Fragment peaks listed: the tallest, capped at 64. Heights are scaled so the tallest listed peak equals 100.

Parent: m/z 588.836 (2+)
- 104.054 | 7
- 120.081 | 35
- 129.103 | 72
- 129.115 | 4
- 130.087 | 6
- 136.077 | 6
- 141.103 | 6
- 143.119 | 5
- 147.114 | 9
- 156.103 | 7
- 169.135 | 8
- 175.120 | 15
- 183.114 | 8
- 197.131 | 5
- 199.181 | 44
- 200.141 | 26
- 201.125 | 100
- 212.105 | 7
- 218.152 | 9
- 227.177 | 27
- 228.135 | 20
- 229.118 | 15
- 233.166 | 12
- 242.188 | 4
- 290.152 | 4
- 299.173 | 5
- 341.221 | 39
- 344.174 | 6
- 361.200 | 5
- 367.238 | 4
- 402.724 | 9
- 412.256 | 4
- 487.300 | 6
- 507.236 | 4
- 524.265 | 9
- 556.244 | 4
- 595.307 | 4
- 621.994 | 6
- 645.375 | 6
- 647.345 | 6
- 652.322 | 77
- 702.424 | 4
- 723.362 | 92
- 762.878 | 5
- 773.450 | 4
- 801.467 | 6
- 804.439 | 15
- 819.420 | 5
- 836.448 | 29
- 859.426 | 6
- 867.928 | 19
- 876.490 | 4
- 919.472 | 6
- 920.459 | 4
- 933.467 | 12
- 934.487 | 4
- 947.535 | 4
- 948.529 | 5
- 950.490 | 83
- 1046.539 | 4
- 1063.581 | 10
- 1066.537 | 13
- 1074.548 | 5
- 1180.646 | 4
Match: LLNLAGAYWR (99%)
Mods: none | Formula: C56H85N15O13 | Backbone bonds with an ion: 9 of 9 | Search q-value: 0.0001 | Protein's organism: Acididesulfobacillus acetoxydans | Precursor neutral mass: 1175.657 Da
Peak annotations: imm. R at 129.115, imm. Y at 136.077, y1 at 175.120, a2 at 199.181, internal LN-CO at 200.141, b2 at 227.177, internal LN at 228.135, internal NLA at 299.173, b3 at 341.221, y2-NH3 at 344.174, y2 at 361.200, internal LNLA at 412.256, y3-NH3 at 507.236, y3 at 524.265, y4 at 595.307, y5 at 652.322, y6 at 723.362, y7-NH3 at 819.420, y7 at 836.448, y8-NH3 at 933.467, y8 at 950.490, y9-NH3 at 1046.539, y9 at 1063.581

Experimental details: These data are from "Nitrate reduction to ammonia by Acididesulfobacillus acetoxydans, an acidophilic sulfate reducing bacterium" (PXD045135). Species sampled: Acididesulfobacillus acetoxydans. The sample: strain: DSM 29876; material: cells; medium: anoxic basal medium with glycerol and yeast extract; time: mid-exponential phase; treatment: nitrate as electron acceptor (20 mM nitrate). Enzyme: trypsin. Run on Orbitrap Exploris 480, fragmented with HCD.